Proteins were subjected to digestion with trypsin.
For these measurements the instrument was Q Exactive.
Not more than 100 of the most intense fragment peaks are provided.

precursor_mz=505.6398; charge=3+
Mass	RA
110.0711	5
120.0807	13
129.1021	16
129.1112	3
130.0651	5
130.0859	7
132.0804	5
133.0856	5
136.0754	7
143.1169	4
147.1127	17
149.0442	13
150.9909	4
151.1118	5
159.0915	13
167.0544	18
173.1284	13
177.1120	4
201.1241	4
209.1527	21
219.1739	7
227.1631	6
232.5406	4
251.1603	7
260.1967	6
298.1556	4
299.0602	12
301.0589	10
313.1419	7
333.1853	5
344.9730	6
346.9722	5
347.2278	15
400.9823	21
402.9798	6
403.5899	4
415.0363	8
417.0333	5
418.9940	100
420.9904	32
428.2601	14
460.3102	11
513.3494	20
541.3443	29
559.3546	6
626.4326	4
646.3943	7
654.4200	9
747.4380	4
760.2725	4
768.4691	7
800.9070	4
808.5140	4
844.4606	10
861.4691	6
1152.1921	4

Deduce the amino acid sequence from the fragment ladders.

For the precursor at m/z 505.6398 in charge state 3+, the neutral mass is 1513.898 Da.

y ions in order from the C-terminus, measured from water plus a proton (19.018):
y1 147.1127: +128.0949 = K
y2 260.1967: +113.0840 = L/I
y3 347.2278: +87.0311 = S
y4 460.3102: +113.0824 = L/I
y5 646.3943: +186.0841 = W
y6 747.4380: +101.0437 = T
y7 861.4691: +114.0311 = N
Delta (MH+ - last y): 653.44 = unidentified residues

b ladder from the N-terminus, baseline proton = 1.007:
b? 428.2601: +427.2528 = unidentified residues
b? 541.3443: +113.0842 = L/I
b? 654.4200: +113.0757 = L/I
b? 768.4691: +114.0491 = N

Sequence with mass gaps: (427.2528 Da)LLNTWLSLK. Each L may be isoleucine.

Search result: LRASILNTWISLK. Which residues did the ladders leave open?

LRAS accounts for the 427.2528 gap (calc. 427.254).
The whole peptide comes to 1513.898 Da, against 1513.898 measured.

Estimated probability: 0.99
Fragment annotation:
147.1127  y1
260.1967  y2
347.2278  y3
460.3102  y4
646.3943  y5
747.4380  y6
861.4691  y7
428.2601  b4
541.3443  b5
654.4200  b6
768.4691  b7
129.1021  y1-H2O
130.0859  y1-NH3
844.4606  y7-NH3
513.3494  a5
626.4326  a6
159.0915  imm W